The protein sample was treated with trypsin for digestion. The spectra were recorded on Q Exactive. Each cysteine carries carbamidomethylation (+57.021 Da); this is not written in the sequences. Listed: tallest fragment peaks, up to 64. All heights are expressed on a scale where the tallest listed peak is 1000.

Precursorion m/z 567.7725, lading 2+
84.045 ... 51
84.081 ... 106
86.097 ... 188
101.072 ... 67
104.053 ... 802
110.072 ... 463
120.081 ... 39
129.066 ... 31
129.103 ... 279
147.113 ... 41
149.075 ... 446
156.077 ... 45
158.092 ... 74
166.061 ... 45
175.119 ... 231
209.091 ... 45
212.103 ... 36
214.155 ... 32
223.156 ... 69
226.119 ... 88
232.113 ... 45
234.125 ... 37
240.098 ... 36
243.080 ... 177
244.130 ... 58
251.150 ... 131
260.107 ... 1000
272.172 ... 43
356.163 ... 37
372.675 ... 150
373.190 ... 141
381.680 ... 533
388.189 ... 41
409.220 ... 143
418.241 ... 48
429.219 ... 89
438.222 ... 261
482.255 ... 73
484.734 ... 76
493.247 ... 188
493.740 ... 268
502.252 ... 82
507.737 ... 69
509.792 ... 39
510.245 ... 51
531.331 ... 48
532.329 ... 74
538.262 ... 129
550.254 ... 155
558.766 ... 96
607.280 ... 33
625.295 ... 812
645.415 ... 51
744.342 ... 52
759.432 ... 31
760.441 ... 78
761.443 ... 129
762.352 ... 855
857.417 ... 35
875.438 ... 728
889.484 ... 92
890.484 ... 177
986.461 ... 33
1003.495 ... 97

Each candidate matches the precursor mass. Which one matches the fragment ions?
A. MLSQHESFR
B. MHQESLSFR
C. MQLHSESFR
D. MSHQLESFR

C
b and y ions that find a matching peak: 5 for A, 4 for B, 13 for C and 5 for D.

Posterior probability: 0.99
Peaks accounted for:
260.107 b2
762.352 y6
625.295 y5
104.053 imm(M)
875.438 y7
381.680 y6++
110.072 imm(H)
493.740 y8-NH3++
438.222 y7++
175.119 y1
493.247 y8-H2O++
86.097 imm(L/I)
243.080 b2-NH3
372.675 y6-H2O++
409.220 y3
373.190 b3
251.150 LH internal
538.262 y4
1003.495 y8
558.766 precursor-H2O++
429.219 y7-H2O++
502.252 y8++
158.092 y1-NH3
482.255 a4
223.156 LH-CO internal
101.072 imm(Q)
744.342 y6-H2O
84.045 imm(E-H2O)
510.245 b4
232.113 a2
120.081 imm(F)
356.163 b3-NH3
986.461 y8-NH3
607.280 y5-H2O